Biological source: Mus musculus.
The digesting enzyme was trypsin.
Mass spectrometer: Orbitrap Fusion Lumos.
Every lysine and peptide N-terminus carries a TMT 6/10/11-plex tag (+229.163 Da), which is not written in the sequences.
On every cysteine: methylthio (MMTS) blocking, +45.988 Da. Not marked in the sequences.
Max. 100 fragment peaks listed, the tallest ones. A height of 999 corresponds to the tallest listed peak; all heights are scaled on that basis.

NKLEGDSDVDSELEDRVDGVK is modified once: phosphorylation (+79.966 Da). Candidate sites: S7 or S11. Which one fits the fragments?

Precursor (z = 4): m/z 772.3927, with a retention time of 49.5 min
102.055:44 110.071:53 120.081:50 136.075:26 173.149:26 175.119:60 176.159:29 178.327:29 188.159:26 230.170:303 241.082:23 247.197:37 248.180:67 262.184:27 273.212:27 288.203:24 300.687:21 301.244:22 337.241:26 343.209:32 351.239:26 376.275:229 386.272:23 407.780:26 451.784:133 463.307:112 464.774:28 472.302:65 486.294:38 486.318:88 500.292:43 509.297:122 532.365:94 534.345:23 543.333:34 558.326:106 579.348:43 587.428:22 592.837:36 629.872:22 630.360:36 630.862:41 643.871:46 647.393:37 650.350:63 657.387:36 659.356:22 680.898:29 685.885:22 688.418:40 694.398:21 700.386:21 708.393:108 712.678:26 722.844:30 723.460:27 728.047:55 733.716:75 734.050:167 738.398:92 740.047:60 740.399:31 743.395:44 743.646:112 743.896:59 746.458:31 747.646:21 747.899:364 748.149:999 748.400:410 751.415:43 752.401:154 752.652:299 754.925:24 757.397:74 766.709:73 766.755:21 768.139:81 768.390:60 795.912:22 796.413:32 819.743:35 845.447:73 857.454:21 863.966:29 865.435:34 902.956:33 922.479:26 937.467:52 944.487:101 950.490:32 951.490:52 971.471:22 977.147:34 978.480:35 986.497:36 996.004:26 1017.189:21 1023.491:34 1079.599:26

NKLEGDS(+79.97)DVDSELEDRVDGVK, modified at S7. Modification at S7 explains y11 2+ at 738.398, y13 2+ at 845.447 and y14 2+ at 902.956; modification at S11 does not.

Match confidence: firm
Peak annotations:
102.055 → Imm-E
230.170 → cleaved tag
351.239 → b2 2+
376.275 → y1
407.780 → b3 2+
451.784 → y6 2+
472.302 → b4 2+
500.292 → y7-H2O 2+
509.297 → y7 2+
532.365 → y3
558.326 → b6 2+
592.837 → b7-H3PO4 2+
630.360 → y9 2+
630.862 → y9 2+ 13C
647.393 → y4
650.350 → b8-H3PO4 2+
738.398 → y11 2+
746.458 → y5
747.899 → precursor-H3PO4 4+
748.149 → precursor-H3PO4 4+ 13C
748.400 → precursor-H3PO4 4+ 13C2
757.397 → b10-H3PO4 2+
768.139 → precursor-NH3 4+
768.390 → precursor-NH3 4+ 13C
795.912 → y12 2+
796.413 → y12 2+ 13C
845.447 → y13 2+
865.435 → b12-H3PO4 2+
902.956 → y14 2+
937.467 → y15-H3PO4 2+
986.497 → b14-H3PO4 2+
1023.491 → y17-H3PO4 2+